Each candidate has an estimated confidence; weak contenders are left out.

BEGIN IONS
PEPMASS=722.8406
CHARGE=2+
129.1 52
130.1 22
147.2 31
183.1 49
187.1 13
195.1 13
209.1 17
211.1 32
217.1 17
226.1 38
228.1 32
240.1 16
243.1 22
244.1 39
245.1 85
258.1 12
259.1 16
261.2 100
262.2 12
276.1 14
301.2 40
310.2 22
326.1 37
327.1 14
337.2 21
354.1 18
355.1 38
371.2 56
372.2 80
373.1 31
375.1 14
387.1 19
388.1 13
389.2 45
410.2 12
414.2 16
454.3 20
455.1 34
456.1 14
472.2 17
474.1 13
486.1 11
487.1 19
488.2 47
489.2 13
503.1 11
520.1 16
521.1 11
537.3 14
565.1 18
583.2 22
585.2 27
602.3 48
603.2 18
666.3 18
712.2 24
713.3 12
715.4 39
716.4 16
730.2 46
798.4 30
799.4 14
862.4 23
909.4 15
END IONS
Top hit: [-18.0106]-EVDEQM[+15.9949]LNVQNK 99%
PTMs: dehydration on the N-terminus and oxidation on M6
Elemental formula: C59H97N17O23S
Monoisotopic mass: 1443.6664 Da
Share of listed intensity explained: 48%
Bonds covered: 10 of 11
Observed mass: 1443.667 Da
Residues the ladder does not order: E1-V2
Labelled peaks: 129.1 = y1-H2O, 147.2 = y1, 183.1 = a2, 211.1 = b2, 243.1 = y2-H2O, 261.2 = y2, 326.1 = b3, 371.2 = y3-H2O, 389.2 = y3, 455.1 = b4, 456.1 = b4 13C, 488.2 = y4, 489.2 = y4 13C, 565.1 = b5-H2O, 583.2 = b5, 585.2 = y5-NH3, 602.3 = y5, 603.2 = y5 13C, 712.2 = b6-H2O, 713.3 = b6-H2O 13C, 715.4 = y6, 716.4 = y6 13C, 730.2 = b6, 862.4 = y7

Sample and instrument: Sample source (organism): Rattus norvegicus. Sample details: strain: Sprague Dawley; material: ventral tegmental area tissue; extract: RIPA lysate, SDS-PAGE in-gel trypsin digest. For these measurements the instrument was Orbitrap Fusion Lumos. Fragments were measured at unit resolution, so match them within 0.5 m/z.